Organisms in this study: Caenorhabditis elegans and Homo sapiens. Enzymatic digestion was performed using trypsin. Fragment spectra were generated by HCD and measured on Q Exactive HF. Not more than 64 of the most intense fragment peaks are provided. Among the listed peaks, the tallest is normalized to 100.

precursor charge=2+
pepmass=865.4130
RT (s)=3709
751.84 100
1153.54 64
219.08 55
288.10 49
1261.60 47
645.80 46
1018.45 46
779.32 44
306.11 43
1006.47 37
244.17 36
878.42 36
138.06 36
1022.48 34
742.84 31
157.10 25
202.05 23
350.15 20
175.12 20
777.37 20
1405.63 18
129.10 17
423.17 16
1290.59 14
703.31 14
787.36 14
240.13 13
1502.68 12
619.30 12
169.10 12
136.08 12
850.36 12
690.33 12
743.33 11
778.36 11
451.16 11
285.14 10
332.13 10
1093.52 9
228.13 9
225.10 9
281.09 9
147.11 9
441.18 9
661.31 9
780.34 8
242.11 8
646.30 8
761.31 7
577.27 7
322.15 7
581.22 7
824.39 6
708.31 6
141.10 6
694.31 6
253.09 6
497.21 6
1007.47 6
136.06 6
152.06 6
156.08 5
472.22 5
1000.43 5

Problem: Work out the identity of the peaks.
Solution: 175.12: y1 | 619.30: y5 | 777.37: y7 | 878.42: y8 | 1006.47: y9 | 1153.54: y10 | 1290.59: y11 | 645.80: y11++ | 1405.63: y12 | 703.31: y12++ | 1502.68: y13 | 751.84: y13++ | 787.36: y14++ | 157.10: b2 | 228.13: b3 | 577.27: b6 | 694.31: y12-H2O++ | 742.84: y13-H2O++ | 743.33: y13-NH3++ | 1093.52: b11-H2O | 129.10: a2 | 141.10: AP-CO internal | 169.10: AP internal | 225.10: N[Deamidated]H-CO internal | 253.09: N[Deamidated]H internal | 285.14: HF internal | 350.15: PN[Deamidated]H internal | 497.21: PN[Deamidated]HF internal

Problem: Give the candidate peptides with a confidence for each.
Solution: GVAPN[Deamidated]HFQTSAGNC[Carbamidomethyl]LR
Confidence: 99%
Alternatives: none close